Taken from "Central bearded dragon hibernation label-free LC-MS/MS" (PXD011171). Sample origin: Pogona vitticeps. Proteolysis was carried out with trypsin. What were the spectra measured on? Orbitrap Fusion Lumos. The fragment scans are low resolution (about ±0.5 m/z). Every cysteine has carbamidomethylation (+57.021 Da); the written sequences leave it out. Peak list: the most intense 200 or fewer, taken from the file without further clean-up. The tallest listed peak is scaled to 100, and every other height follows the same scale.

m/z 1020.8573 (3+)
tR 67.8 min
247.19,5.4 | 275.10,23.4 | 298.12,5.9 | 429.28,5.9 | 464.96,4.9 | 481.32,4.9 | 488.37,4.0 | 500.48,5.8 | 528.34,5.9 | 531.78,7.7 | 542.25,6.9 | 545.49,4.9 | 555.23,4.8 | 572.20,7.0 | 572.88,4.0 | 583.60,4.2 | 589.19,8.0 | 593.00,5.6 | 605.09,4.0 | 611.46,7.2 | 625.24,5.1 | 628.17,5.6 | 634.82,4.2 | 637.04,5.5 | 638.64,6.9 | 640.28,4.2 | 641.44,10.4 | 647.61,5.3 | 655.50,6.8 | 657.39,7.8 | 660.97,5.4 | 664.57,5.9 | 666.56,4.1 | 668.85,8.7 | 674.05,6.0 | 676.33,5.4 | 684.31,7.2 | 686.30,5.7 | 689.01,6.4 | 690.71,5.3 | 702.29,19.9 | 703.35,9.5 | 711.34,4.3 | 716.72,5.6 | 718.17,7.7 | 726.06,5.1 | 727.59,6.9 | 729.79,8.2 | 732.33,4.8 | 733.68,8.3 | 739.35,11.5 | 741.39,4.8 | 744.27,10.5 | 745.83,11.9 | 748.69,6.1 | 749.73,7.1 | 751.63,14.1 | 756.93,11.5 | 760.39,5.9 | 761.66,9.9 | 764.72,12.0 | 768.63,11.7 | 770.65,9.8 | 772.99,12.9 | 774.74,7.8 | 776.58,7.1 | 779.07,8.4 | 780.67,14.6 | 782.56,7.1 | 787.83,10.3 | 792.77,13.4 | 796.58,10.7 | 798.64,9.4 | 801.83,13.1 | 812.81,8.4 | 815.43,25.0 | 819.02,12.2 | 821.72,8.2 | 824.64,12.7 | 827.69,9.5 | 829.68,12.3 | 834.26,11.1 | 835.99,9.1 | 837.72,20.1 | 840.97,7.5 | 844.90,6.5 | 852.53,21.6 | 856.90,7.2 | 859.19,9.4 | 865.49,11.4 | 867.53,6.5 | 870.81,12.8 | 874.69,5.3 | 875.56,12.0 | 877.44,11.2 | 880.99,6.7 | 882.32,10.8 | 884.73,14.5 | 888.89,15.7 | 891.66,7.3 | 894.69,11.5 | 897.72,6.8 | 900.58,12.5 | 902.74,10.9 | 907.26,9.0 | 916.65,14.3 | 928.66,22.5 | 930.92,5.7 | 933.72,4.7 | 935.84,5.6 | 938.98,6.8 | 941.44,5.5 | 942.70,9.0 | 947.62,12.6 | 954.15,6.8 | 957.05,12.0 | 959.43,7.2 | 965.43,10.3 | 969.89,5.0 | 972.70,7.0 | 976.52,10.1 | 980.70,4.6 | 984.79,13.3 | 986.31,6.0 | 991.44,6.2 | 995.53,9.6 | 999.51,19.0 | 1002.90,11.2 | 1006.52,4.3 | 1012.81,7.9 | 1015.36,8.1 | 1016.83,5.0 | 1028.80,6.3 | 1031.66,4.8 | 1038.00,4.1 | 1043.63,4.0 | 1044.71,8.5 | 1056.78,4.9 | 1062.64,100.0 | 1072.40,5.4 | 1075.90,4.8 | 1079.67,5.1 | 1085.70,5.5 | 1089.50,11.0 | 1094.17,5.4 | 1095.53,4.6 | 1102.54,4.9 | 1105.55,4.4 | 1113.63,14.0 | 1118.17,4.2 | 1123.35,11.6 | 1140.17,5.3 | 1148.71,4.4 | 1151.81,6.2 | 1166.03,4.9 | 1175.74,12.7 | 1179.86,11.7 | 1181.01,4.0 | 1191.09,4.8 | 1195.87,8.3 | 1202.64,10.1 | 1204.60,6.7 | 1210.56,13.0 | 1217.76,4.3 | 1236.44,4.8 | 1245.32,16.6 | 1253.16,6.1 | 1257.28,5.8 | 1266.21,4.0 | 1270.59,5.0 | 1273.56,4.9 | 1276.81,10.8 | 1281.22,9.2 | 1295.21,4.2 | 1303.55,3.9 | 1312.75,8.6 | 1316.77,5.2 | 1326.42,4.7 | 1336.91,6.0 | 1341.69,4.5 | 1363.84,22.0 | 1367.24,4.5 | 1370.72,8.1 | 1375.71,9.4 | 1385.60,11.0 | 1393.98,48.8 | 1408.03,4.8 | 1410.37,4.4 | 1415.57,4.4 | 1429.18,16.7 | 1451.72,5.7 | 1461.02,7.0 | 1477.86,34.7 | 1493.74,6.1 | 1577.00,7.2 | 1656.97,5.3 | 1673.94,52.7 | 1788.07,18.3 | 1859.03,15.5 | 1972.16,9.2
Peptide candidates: {"NCPEAMICIIANPVNSTIPITSEIFKK": "99%"}
PTMs: only the fixed ones
Elemental formula: C134H222N34O41S3
Theoretical neutral mass: 3059.5494 Da
Cleavages seen: 17 of 26
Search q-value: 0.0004
Protein's organism: Pogona vitticeps
Neutral mass: 3059.550 Da
Residues the ladder does not order: N1-C2, P3-A5, P19-I20, T21-S22, E23-K27
Peak labels:
| m/z | ion |
|---|---|
| 247.19 | a2 |
| 275.10 | b2 |
| 555.23 | b5-NH3 |
| 572.20 | b5 |
| 664.57 | y5 |
| 686.30 | b6-NH3 |
| 739.35 | y13++ |
| 837.72 | y15++ |
| 852.53 | y7 |
| 894.69 | y16++ |
| 947.62 | y8-H2O |
| 976.52 | b8 |
| 1062.64 | y9 |
| 1089.50 | b9 |
| 1123.35 | y20++ |
| 1175.74 | y10 |
| 1179.86 | y21++ |
| 1202.64 | b10 |
| 1245.32 | y22++ |
| 1273.56 | b11 |
| 1276.81 | y11 |
| 1363.84 | y12 |
| 1393.98 | y25++ or b25++ |
| 1477.86 | y13 |
| 1577.00 | y14 |
| 1673.94 | y15 |
| 1788.07 | y16 |
| 1859.03 | y17 |
| 1972.16 | y18 |